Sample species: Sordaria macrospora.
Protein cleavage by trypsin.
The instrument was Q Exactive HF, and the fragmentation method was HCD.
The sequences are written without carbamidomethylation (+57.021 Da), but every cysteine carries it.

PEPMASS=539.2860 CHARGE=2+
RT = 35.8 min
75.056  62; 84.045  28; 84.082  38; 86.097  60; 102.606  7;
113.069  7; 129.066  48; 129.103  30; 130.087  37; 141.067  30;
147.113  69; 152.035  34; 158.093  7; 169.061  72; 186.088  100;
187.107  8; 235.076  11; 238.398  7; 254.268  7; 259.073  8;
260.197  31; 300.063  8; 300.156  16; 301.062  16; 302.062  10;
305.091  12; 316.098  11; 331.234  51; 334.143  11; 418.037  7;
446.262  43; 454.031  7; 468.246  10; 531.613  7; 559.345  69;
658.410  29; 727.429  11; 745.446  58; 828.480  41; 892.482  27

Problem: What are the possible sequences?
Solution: GQM[+15.9949]SVLDALK [99%]

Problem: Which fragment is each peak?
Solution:
b2 186.088
b2-NH3 169.061
y1 147.113
y5 559.345
imm(L/I) 86.097
y7 745.446
y3 331.234
y4 446.262
y8-CH4SO 828.480
imm(K-NH3) 84.082
y1-NH3 130.087
y2 260.197
y1-H2O 129.103
y6 658.410
imm(Q-NH3) 84.045
y8 892.482
int(LDA) 300.156
int(M[+15.9949]S) 235.076
y7-H2O 727.429
int(M[+15.9949]SV) 334.143
b3-NH3 316.098
int(SV) 187.107
a2 158.093

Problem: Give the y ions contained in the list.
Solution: y1, y2, y3, y4, y5, y6, y7 and y8.

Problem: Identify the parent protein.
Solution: 40S ribosomal protein S12 (SMACR_02194, A0A8S8ZUY9), residues 26 to 35.

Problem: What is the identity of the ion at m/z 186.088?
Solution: You are looking at b2 at m/z 186.088, which corresponds to the first 2 residues (GQ), charge 1+.

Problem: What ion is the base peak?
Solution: You are looking at b2 at m/z 186.088, which corresponds to the first 2 residues (GQ), charge 1+.